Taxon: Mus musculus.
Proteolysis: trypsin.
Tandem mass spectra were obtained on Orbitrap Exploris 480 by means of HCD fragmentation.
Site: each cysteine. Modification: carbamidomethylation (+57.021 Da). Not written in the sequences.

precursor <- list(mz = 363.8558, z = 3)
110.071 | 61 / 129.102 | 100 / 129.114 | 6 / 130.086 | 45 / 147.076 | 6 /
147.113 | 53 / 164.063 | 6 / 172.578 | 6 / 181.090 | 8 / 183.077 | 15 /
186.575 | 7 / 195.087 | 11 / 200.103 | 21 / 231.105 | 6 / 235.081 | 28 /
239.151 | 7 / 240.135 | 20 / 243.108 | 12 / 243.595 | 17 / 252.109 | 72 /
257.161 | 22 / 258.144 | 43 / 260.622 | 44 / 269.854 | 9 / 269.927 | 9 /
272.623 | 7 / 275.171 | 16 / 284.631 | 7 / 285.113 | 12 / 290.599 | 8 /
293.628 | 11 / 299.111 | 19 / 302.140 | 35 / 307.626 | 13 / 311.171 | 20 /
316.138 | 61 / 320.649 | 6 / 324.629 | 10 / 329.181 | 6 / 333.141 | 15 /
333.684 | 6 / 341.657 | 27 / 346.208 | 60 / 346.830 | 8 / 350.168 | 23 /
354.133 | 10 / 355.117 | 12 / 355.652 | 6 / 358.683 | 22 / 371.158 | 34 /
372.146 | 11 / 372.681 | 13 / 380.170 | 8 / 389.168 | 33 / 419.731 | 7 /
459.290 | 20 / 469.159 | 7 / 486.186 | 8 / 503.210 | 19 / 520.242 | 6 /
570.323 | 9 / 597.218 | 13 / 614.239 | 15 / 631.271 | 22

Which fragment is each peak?
147.113 is y1 +K; 275.171 is y2 +Q; 346.208 is y3 +A; 459.290 is y4 +L; 419.731 is y7++ +HNQ; 252.109 is b2 +NH; 389.168 is b3 +H; 195.087 is b3++; 503.210 is b4 +N; 631.271 is b5 +Q; 316.138 is b5++; 372.681 is b6++ +L; 129.102 is y1-H2O; 130.086 is y1-NH3; 257.161 is y2-H2O; 258.144 is y2-NH3; 329.181 is y3-NH3; 570.323 is y5-NH3; 235.081 is b2-NH3; 371.158 is b3-H2O; 372.146 is b3-NH3; 186.575 is b3-NH3++; 486.186 is b4-NH3; 243.108 is b4-H2O++; 243.595 is b4-NH3++; 614.239 is b5-NH3; 307.626 is b5-NH3++; 200.103 is int(AQ); 380.170 is int(HNQ); 110.071 is immonium H

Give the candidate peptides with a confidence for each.
NHHNQLAQK
P(correct): 99%

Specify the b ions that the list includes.
b2, b3, b4, b5 and b6.

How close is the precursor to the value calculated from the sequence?
Error in ppm: -1.8 (calculated m/z 363.8565).

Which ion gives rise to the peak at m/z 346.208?
That's y3 at m/z 346.208, in other words the last 3 residues (AQK), charge 1+.